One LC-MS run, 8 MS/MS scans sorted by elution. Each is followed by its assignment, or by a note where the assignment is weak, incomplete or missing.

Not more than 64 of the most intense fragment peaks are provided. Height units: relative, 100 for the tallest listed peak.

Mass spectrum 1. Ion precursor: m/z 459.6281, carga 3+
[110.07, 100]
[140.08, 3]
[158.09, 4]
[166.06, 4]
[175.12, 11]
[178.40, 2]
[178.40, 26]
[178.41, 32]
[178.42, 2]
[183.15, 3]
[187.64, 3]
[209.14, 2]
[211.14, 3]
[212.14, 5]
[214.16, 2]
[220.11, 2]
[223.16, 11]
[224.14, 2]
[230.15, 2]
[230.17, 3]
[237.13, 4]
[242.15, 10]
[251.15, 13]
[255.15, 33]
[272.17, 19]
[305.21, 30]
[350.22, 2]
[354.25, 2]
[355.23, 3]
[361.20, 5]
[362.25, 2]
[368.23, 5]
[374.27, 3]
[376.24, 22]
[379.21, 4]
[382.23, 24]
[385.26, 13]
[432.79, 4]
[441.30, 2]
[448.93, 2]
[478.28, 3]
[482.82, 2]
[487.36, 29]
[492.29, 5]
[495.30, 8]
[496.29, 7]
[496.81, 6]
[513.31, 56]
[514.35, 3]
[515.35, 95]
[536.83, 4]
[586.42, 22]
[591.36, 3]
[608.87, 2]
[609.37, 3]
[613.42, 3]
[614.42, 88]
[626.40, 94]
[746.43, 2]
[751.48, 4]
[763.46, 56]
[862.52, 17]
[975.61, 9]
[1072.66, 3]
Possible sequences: {"(tmtpro)-PLVHLQLPR": "secure"}
Explained intensity: 87%
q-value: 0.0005
Observed mass: 1375.862 Da
Order not shown by the fragments: none
Peak labels: 175.12 = y1+ | 272.17 = y2+ | 385.26 = y3+ | 513.31 = y4+ | 626.40 = y5+ | 763.46 = y6+ | 382.23 = y6++ | 862.52 = y7+ | 975.61 = y8+ | 515.35 = b2+ | 614.42 = b3+ | 751.48 = b4+ | 376.24 = b4++ | 432.79 = b5++ | 496.81 = b6++ | 158.09 = y1-NH3+ | 255.15 = y2-NH3+ | 368.23 = y3-NH3+ | 495.30 = y4-H2O+ | 496.29 = y4-NH3+ | 609.37 = y5-NH3+ | 746.43 = y6-NH3+ | 374.27 = a1+ | 487.36 = a2+ | 586.42 = a3+ | 183.15 = int LP-CO | 209.14 = int VH-CO | 211.14 = int LP | 214.16 = int LQ-CO | 223.16 = int HL-CO | 237.13 = int VH | 242.15 = int LQ | 251.15 = int HL | 350.22 = int LVH | 355.23 = int LQL | 379.21 = int HLQ | 478.28 = int VHLQ | 492.29 = int HLQL | 110.07 = Imm-H | 305.21 = whole tag

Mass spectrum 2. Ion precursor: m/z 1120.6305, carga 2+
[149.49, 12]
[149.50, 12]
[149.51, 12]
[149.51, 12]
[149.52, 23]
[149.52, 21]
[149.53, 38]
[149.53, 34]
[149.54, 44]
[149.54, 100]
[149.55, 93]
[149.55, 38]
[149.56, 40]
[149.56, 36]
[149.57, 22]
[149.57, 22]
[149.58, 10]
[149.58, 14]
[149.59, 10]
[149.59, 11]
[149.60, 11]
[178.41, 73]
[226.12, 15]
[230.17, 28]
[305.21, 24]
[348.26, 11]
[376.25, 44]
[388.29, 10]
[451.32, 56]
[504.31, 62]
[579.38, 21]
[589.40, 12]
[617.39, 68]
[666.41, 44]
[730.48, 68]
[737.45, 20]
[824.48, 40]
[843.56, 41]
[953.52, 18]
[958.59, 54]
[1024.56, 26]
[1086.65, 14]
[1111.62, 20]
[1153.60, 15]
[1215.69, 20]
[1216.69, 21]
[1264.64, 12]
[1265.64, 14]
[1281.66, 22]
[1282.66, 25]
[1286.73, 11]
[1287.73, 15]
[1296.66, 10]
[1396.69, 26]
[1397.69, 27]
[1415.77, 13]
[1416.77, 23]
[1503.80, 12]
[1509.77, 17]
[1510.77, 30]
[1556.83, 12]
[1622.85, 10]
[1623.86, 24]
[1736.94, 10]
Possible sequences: {"(tmtpro)-AQLLLDQEAESASQK(tmtpro) picked at isotope +1": "secure"}
Explained intensity: 55%
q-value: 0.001
Observed mass: 2239.246 Da (M+1 peak)
Order not shown by the fragments: none
Peak labels: 451.32 = y1+ | 579.38 = y2+ | 666.41 = y3+ | 737.45 = y4+ | 824.48 = y5+ | 953.52 = y6+ | 1024.56 = y7+ | 1153.60 = y8+ | 1281.66 = y9+ | 1396.69 = y10+ | 1509.77 = y11+ | 1622.85 = y12+ | 376.25 = b1+ | 504.31 = b2+ | 617.39 = b3+ | 730.48 = b4+ | 843.56 = b5+ | 958.59 = b6+ | 1086.65 = b7+ | 1215.69 = b8+ | 1286.73 = b9+ | 1415.77 = b10+ | 1264.64 = y9-NH3+ | 348.26 = a1+ | 589.40 = a3+ | 1111.62 = parent-NH3++ | 305.21 = whole tag | 1216.69 = b8+ isotope | 1265.64 = y9-NH3+ isotope | 1282.66 = y9+ isotope | 1287.73 = b9+ isotope | 1397.69 = y10+ isotope | 1416.77 = b10+ isotope | 1510.77 = y11+ isotope | 1623.86 = y12+ isotope

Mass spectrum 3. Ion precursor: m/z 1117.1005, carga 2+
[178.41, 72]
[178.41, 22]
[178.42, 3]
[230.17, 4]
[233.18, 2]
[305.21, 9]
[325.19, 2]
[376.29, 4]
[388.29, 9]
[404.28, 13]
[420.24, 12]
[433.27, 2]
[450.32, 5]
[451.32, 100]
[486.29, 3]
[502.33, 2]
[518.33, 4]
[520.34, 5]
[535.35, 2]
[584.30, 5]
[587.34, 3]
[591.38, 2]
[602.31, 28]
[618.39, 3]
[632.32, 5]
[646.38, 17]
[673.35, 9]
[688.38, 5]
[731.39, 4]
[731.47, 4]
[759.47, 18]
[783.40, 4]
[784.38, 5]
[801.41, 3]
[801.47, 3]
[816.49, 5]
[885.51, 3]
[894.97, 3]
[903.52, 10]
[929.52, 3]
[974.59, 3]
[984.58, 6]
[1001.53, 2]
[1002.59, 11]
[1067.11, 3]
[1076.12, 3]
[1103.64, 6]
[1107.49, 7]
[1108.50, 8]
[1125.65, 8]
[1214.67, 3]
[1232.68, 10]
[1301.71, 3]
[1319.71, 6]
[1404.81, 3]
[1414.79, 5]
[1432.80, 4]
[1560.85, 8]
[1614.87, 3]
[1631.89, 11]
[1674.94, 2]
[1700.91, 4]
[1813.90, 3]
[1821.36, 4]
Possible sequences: {"(tmtpro)-VNQIGSVTESIQAC(triox)K(tmtpro)": "uncertain", "(tmtpro)-VNQIGSVTESLQAC(triox)K(tmtpro)": "uncertain"}
Mass alone cannot separate the I and L versions.
Observed mass: 2232.186 Da
Peak labels for the leading candidate: 451.32 = y1+ | 602.31 = y2+ | 673.35 = y3+ | 801.41 = y4+ | 1001.53 = y6+ | 404.28 = b1+ | 518.33 = b2+ | 646.38 = b3+ | 759.47 = b4+ | 816.49 = b5+ | 903.52 = b6+ | 1002.59 = b7+ | 1103.64 = b8+ | 1232.68 = b9+ | 1319.71 = b10+ | 1432.80 = b11+ | 1560.85 = b12+ | 1631.89 = b13+ | 584.30 = y2-H2O+ | 783.40 = y4-H2O+ | 784.38 = y4-NH3+ | 885.51 = b6-H2O+ | 984.58 = b7-H2O+ | 1214.67 = b9-H2O+ | 1301.71 = b10-H2O+ | 1414.79 = b11-H2O+ | 1614.87 = b13-NH3+ | 376.29 = a1+ | 618.39 = a3+ | 731.47 = a4+ | 974.59 = a7+ | 1404.81 = a11+ | 305.21 = whole tag

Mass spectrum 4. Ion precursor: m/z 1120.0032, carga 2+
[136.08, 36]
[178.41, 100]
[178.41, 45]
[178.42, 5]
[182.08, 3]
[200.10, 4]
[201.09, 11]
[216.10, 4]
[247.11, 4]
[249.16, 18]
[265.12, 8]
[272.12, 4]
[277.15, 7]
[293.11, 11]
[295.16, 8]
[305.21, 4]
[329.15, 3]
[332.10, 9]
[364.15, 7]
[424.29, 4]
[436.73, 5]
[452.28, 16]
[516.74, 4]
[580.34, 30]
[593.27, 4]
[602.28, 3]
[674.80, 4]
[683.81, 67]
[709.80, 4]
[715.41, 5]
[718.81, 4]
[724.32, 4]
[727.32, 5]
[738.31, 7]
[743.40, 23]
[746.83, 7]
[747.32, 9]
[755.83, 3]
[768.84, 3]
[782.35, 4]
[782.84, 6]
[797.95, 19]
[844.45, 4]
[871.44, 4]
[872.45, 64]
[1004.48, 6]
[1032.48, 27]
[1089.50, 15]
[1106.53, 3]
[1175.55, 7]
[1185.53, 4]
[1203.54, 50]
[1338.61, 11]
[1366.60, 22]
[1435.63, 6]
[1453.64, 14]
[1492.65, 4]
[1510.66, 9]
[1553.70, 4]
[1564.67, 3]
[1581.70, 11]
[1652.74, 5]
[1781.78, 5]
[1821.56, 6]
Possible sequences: {"(tmtpro)-FQYEC(cam)GNYSGAAEYLY": "secure"}
Explained intensity: 57%
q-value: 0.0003
Observed mass: 2237.992 Da
Termini: one end was not made by the enzyme
Order not shown by the fragments: none
Peak labels: 182.08 = y1+ | 295.16 = y2+ | 452.28 = b1+ | 580.34 = b2+ | 743.40 = b3+ | 872.45 = b4+ | 1032.48 = b5+ | 1089.50 = b6+ | 1203.54 = b7+ | 1366.60 = b8+ | 1453.64 = b9+ | 1510.66 = b10+ | 1581.70 = b11+ | 1652.74 = b12+ | 1781.78 = b13+ | 277.15 = y2-H2O+ | 1185.53 = b7-H2O+ | 1435.63 = b9-H2O+ | 1492.65 = b10-H2O+ | 1564.67 = b11-NH3+ | 424.29 = a1+ | 715.41 = a3+ | 844.45 = a4+ | 1004.48 = a5+ | 1175.55 = a7+ | 1338.61 = a8+ | 1553.70 = a11+ | 200.10 = int GAA | 201.09 = int AE | 216.10 = int SGA | 265.12 = int YE-CO | 272.12 = int AAE | 293.11 = int YE | 329.15 = int GAAE | 332.10 = int C(cam)GN | 364.15 = int AEY | 136.08 = Imm-Y | 305.21 = whole tag

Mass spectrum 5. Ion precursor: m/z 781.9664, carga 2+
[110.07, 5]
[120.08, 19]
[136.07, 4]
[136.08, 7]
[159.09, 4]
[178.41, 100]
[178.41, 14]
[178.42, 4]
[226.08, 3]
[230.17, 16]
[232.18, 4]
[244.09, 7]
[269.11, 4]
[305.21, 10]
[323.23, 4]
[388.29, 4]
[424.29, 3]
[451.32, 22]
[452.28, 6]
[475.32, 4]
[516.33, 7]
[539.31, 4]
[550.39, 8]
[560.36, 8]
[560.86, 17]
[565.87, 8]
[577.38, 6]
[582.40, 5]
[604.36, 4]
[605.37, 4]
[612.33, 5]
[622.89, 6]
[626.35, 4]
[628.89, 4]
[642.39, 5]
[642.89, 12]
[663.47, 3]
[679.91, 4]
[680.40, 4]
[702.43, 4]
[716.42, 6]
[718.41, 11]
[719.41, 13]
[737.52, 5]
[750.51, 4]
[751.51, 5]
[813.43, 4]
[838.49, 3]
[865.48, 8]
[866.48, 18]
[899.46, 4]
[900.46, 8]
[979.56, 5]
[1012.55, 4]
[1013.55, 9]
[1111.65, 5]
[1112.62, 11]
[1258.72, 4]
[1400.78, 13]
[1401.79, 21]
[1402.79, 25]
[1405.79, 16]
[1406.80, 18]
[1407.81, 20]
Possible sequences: {"(tmtpro)-FSSWSLVK(tmtpro) picked at isotope +1": "probable"}
Explained intensity: 19%
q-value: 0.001
Observed mass: 1561.918 Da (M+1 peak)
Order not shown by the fragments: none
Peak labels: 451.32 = y1+ | 550.39 = y2+ | 663.47 = y3+ | 750.51 = y4+ | 452.28 = b1+ | 539.31 = b2+ | 626.35 = b3+ | 899.46 = b5+ | 1012.55 = b6+ | 424.29 = a1+ | 120.08 = Imm-F | 159.09 = Imm-W | 305.21 = whole tag | 751.51 = y4+ isotope | 900.46 = b5+ isotope | 1013.55 = b6+ isotope

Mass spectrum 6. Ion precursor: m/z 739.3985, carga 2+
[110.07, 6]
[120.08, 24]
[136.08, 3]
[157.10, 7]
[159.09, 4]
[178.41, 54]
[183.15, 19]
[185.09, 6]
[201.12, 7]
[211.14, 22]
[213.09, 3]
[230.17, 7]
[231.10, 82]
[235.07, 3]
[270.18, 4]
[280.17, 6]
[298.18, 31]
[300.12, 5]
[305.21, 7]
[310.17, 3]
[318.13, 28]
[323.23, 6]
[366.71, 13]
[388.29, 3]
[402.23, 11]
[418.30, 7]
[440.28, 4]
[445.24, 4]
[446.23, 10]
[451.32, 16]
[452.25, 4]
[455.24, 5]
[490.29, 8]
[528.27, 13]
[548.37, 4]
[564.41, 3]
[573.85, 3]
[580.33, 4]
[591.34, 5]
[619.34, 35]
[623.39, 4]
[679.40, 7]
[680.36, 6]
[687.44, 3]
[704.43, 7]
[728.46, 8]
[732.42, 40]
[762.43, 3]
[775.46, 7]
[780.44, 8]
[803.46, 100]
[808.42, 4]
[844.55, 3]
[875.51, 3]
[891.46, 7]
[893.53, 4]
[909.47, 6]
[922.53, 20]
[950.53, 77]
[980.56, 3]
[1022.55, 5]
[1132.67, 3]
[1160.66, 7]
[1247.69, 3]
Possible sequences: {"(tmtpro)-GQELAFPLSPD": "secure"}
Explained intensity: 70%
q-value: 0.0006
Observed mass: 1476.782 Da
Termini: one end was not made by the enzyme
Order not shown by the fragments: G1-Q2, P7-L8, P10-D11
Peak labels: 231.10 = y2+ | 318.13 = y3+ | 528.27 = y5+ | 490.29 = b2+ | 619.34 = b3+ | 732.42 = b4+ | 803.46 = b5+ | 950.53 = b6+ | 1160.66 = b8+ | 1247.69 = b9+ | 213.09 = y2-H2O+ | 300.12 = y3-H2O+ | 591.34 = a3+ | 704.43 = a4+ | 775.46 = a5+ | 922.53 = a6+ | 1132.67 = a8+ | 157.10 = int SP-CO | 183.15 = int PL-CO | 185.09 = int SP | 201.12 = int LS | 211.14 = int PL | 280.17 = int PLS-H2O | 298.18 = int PLS | 445.24 = int FPLS | 120.08 = Imm-F | 305.21 = whole tag

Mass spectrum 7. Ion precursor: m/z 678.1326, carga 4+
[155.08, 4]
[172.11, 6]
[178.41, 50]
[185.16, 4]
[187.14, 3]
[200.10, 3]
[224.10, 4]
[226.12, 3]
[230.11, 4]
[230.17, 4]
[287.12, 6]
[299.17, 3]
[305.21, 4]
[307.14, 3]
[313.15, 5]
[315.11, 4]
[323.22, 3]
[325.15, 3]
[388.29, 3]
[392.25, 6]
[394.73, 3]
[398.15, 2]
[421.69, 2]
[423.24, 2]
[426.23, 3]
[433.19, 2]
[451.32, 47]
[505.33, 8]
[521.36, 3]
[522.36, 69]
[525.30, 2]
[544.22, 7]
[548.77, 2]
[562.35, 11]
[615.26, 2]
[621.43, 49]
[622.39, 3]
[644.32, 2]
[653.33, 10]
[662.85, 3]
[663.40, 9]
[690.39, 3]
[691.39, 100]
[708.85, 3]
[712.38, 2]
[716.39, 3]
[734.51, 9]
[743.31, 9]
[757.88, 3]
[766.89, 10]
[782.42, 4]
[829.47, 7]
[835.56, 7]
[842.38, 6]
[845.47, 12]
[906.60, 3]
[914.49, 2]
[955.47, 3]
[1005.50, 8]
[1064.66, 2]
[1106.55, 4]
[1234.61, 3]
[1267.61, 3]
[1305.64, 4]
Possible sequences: {"(tmtpro)-SLGEPGC(cam)TQAQVLSAATIVAK(tmtpro)": "secure"}
Explained intensity: 67%
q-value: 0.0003
Observed mass: 2708.501 Da
Termini: one end was not made by the enzyme
Order not shown by the fragments: P5-G6, Q11-L13, S14-A15
Peak labels: 451.32 = y1+ | 522.36 = y2+ | 621.43 = y3+ | 734.51 = y4+ | 835.56 = y5+ | 906.60 = y6+ | 1064.66 = y8+ | 392.25 = b1+ | 505.33 = b2+ | 562.35 = b3+ | 691.39 = b4+ | 845.47 = b6+ | 1005.50 = b7+ | 1106.55 = b8+ | 1234.61 = b9+ | 1305.64 = b10+ | 663.40 = a4+ | 155.08 = int PG | 172.11 = int QA-CO | 200.10 = int QA | 230.11 = int TQ | 299.17 = int AQV | 315.11 = int PGC(cam) | 544.22 = int PGC(cam)TQ | 615.26 = int PGC(cam)TQA | 305.21 = whole tag

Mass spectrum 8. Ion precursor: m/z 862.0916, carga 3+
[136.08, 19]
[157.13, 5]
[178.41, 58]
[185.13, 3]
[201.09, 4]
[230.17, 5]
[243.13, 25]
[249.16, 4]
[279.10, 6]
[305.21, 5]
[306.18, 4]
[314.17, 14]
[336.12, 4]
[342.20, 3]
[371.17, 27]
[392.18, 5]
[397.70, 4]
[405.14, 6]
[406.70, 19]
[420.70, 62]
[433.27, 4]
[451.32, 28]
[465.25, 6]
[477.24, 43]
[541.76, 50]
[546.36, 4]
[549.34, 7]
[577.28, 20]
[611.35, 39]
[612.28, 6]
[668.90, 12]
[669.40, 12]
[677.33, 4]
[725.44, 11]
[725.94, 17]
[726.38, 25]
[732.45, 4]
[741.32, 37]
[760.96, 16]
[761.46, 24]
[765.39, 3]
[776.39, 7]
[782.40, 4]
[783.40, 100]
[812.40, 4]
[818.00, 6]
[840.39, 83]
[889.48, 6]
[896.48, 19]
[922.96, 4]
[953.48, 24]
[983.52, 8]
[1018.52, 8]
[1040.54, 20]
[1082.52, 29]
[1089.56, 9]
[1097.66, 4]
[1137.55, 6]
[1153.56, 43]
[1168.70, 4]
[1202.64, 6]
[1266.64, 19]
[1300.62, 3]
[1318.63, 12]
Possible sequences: {"(tmtpro)-C(cam)M(ox)EVLEALYDGSLGDC(cam)K(tmtpro)": "secure"}
Explained intensity: 60%
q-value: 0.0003
Observed mass: 2583.253 Da
Termini: one end was not made by the enzyme
Order not shown by the fragments: Y9-D10
Peak labels: 451.32 = y1+ | 611.35 = y2+ | 306.18 = y2++ | 726.38 = y3+ | 783.40 = y4+ | 896.48 = y5+ | 983.52 = y6+ | 1040.54 = y7+ | 1318.63 = y9+ | 465.25 = b1+ | 612.28 = b2+ | 741.32 = b3+ | 840.39 = b4+ | 953.48 = b5+ | 1082.52 = b6+ | 1153.56 = b7+ | 1266.64 = b8+ | 765.39 = y4-H2O+ | 1137.55 = y8-H2O+ | 1300.62 = y9-H2O+ | 677.33 = b3-CH4SO+ | 776.39 = b4-CH4SO+ | 889.48 = b5-CH4SO+ | 1018.52 = b6-CH4SO+ | 1089.56 = b7-CH4SO+ | 1202.64 = b8-CH4SO+ | 812.40 = a4+ | 157.13 = int AL-CO | 185.13 = int AL | 201.09 = int EA | 243.13 = int LE | 279.10 = int YD | 314.17 = int LEA | 336.12 = int YDG | 342.20 = int EVL | 392.18 = int LYD | 136.08 = Imm-Y | 305.21 = whole tag

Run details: The sample analysed here came from Homo sapiens. The study asks whether O-acetyl-ADP-ribose, a byproduct of sirtuin deacetylation, and related metabolites bind proteins. HCT116 cell lysates were treated with water or each metabolite, heated over a temperature gradient, and the soluble proteome was quantified in one TMTpro multiplex using a proteome integral solubility (PISA) assay. The runs are basic reversed-phase fractions of that single multiplex. Sample details: strain: HCT116; material: cell lysate; extract: soluble fraction after 48-58 °C heat gradient; multiplexed treatments: water control, O-acetyl-ADP-ribose, ADP-ribose, nicotinamide, NAD, AMP (1 mM each). The digesting enzyme was trypsin. Setup: Orbitrap Fusion Lumos, HCD.